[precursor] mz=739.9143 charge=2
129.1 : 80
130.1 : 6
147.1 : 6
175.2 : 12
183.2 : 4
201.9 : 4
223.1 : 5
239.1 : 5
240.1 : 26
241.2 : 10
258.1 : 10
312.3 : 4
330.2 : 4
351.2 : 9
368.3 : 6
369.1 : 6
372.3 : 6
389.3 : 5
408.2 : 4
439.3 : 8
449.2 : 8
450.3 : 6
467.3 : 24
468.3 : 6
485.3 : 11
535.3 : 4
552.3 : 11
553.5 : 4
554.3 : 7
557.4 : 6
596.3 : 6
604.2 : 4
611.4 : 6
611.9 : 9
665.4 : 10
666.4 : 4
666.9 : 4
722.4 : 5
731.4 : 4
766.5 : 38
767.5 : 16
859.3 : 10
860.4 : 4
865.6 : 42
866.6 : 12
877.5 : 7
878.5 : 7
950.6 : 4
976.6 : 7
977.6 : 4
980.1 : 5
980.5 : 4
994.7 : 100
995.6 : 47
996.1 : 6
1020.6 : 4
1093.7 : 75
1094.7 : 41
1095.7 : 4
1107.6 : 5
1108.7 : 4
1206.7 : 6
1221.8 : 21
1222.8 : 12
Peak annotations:
mz,ion
175.2,y1 +R
389.3,y3 +TL
552.3,y4 +Y
665.4,y5 +I
766.5,y6 +T
865.6,y7 +V
994.7,y8 +E
1093.7,y9 +V
1221.8,y10 +K
611.4,y10++
258.1,b2 +EQ
485.3,b4 +KV
372.3,y3-NH3
535.3,y4-NH3
976.6,y8-H2O
240.1,b2-H2O
368.3,b3-H2O
369.1,b3-NH3
467.3,b4-H2O
596.3,b5-H2O
553.5,y4 isotope
666.4,y5 isotope
767.5,y6 isotope
866.6,y7 isotope
995.6,y8 isotope
1094.7,y9 isotope
1222.8,y10 isotope
Sequence: EQKVEVTIYTLR - 0.99
Precursor error: +0.0 ppm; Share of listed intensity explained: 67%; Species: Chlamydomonas reinhardtii

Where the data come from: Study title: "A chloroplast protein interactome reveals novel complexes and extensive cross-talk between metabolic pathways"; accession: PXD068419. Biological source: Chlamydomonas reinhardtii. Sample conditions: material: cells; genotype: expressing Venus-3xFLAG-tagged chloroplast protein; treatment: anti-FLAG affinity purification; medium: TP medium, air bubbling, 150 umol photons m-2 s-1 light; extract: FLAG pull-down eluate, in-gel tryptic digest. Protease for the digest: trypsin. Instrument used: Orbitrap Fusion Lumos. Fragment tolerance: 0.5 m/z.